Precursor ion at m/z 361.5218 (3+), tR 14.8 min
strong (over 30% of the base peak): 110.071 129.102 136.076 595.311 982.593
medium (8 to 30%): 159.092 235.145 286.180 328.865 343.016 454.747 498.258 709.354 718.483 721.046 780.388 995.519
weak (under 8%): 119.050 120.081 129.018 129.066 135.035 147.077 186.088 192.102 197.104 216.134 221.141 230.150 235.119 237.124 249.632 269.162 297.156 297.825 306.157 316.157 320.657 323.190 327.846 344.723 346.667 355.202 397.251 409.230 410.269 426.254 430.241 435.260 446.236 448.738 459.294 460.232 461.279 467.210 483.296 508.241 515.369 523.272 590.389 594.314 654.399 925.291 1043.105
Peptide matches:
#1 SSKANPHRW, 99%
Elemental formula: C47H71N17O13 | Precursor mass error: +1.7 ppm | Intensity explained: 37% | Backbone bonds with an ion: 6 of 8 | Organism: Homo sapiens
Peak identities: 498.258 y3; 249.632 y3++; 595.311 y4; 709.354 y5; 780.388 y6; 454.747 y7++; 995.519 y8; 346.667 y5-NH3++; 446.236 y7-NH3++; 147.077 a2; 110.071 imm H; 159.092 imm W

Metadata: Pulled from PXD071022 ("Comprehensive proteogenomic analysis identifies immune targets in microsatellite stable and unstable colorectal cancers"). The sample was obtained from Homo sapiens. Sample details: material: primary tumor tissue (colon); clinical group: colorectal adenocarcinoma; extract: HLA class I peptides (W6/32 immunoprecipitation). No protease was used to prepare these peptides. For these measurements the instrument was Orbitrap Ascend.